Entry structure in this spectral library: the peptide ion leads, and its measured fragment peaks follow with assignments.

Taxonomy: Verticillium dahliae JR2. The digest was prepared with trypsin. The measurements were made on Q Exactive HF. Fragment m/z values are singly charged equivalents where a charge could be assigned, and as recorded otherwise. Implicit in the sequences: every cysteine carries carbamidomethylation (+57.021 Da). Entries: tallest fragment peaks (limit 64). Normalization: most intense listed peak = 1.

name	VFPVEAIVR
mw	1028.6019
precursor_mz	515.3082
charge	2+
m/z|int|Ion
72.081|0.22|Imm-V
84.081|0.03|
86.097|0.25|Imm-L/I
101.603|0.01|
110.072|0.05|
110.960|0.02|
111.841|0.01|
120.081|0.48|Imm-F
122.264|0.01|
129.103|0.07|
130.086|0.03|
133.648|0.01|
136.076|0.02|
143.118|0.02|
144.847|0.01|
147.113|0.02|
151.297|0.01|
158.094|0.01|y1-NH3
159.091|0.06|
169.134|0.47|int PV-CO
169.150|0.02|
173.128|0.02|
175.119|0.14|y1
197.128|0.25|int PV
198.122|0.01|
201.124|0.03|
213.085|0.02|
214.897|0.01|
219.149|0.44|a2
223.492|0.01|
223.513|0.04|
226.118|0.02|
228.135|0.02|
247.145|0.09|b2
257.161|0.01|y2-NH3
274.187|0.02|y2
326.171|0.06|int PVE
370.878|0.02|
387.273|0.02|y3
397.207|0.02|int PVEA
458.308|0.18|y4
458.745|0.05|
474.271|0.01|
569.335|0.02|y5-H2O
587.352|0.56|y5
670.342|0.01|
672.344|0.02|
686.427|0.20|y6
691.372|0.03|
783.473|1.00|y7
856.422|0.01|
920.413|0.01|
1028.558|0.08|
Estimated confidence: 99%

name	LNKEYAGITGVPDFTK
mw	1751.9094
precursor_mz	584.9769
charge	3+
m/z|int|Ion
129.103|0.15|y1-H2O
130.086|0.04|y1-NH3
136.076|0.18|Imm-Y
141.103|0.04|
143.118|0.02|int GI-CO
147.113|0.07|y1
155.082|0.20|
157.134|0.02|
158.092|0.02|
159.077|0.04|int TG
159.091|0.02|
169.097|0.02|
169.134|0.05|int VP-CO
171.113|0.02|int GI
175.119|0.05|
183.113|0.02|
187.144|0.04|
191.117|0.02|
197.128|0.05|int VP
199.180|0.02|
200.139|0.02|a2
213.087|0.13|int PD
223.173|0.02|
223.194|0.02|
226.119|0.07|
228.134|0.04|b2
230.150|0.02|y2-H2O
235.109|0.02|int YA
248.160|0.07|y2
258.145|0.05|int KE
268.165|0.07|
360.154|0.07|int PDF
377.219|0.04|y3-H2O
379.196|0.02|
395.230|0.17|y3
405.209|0.02|
406.186|0.05|
443.193|0.02|
461.202|0.06|int PDFT
485.269|0.02|b4
510.261|0.02|y4
519.269|0.07|
535.239|0.02|
549.267|0.05|
589.296|0.04|y5-H2O
607.309|1.00|y5
662.349|0.04|
689.371|0.07|
706.372|0.05|y6
741.364|0.02|
742.421|0.04|
758.382|0.02|b7-H2O
759.374|0.04|b7-NH3
763.398|0.22|y7
776.399|0.30|b7
839.462|0.02|
846.396|0.02|
861.475|0.07|
864.444|0.23|y8
889.478|0.02|b8
912.524|0.06|
918.429|0.05|
962.485|0.04|
1075.589|0.07|
Estimated confidence: 99%

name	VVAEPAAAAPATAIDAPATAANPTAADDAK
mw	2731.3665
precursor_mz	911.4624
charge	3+
m/z|int|Ion
199.144|0.18|b2
201.087|0.07|int AE
218.150|0.06|y2
229.118|0.05|int ID
240.134|0.08|int PAA
252.134|0.28|int PAT-H2O
270.144|0.16|int PAT
270.181|0.17|b3
300.155|0.13|int VAE
311.171|0.11|int PAAA
323.171|0.12|
333.177|0.05|y3
341.182|0.14|int APAT
354.211|0.05|
371.232|0.06|a4
382.210|0.19|int PAAAA
394.209|0.05|
399.224|0.16|b4
401.201|0.05|int TAID
412.216|0.08|int PATAA
448.205|0.07|y4
454.271|0.05|
456.209|0.05|int PTAAD
509.235|0.09|
511.249|0.06|
519.241|0.11|y5
526.258|0.11|int PATAAN
551.285|0.05|
569.293|0.22|int PATAID
571.233|0.06|int PTAADD
580.354|0.06|
582.286|0.07|
590.279|0.09|y6
610.319|0.07|
622.320|0.06|
638.350|0.08|b7
640.330|0.19|
651.371|0.06|
681.356|0.12|
704.371|0.07|
709.389|0.15|b8
711.369|0.05|
722.386|0.07|
770.367|0.04|y8-H2O
780.425|0.36|b9
782.419|0.05|
788.378|0.69|y8
835.461|0.05|
902.424|0.32|y9
950.496|0.06|
973.458|0.35|y10
1021.526|0.07|
1031.550|0.10|b12-H2O
1044.493|0.21|y11
1096.491|0.06|
1102.585|0.20|b13-H2O
1120.596|0.15|b13
1145.541|0.24|y12
1216.580|0.09|y13
1295.624|0.06|y14-H2O
1313.632|1.00|y14
1384.664|0.08|y15
1419.742|0.05|b16
1499.691|0.12|y16
Estimated confidence: 99%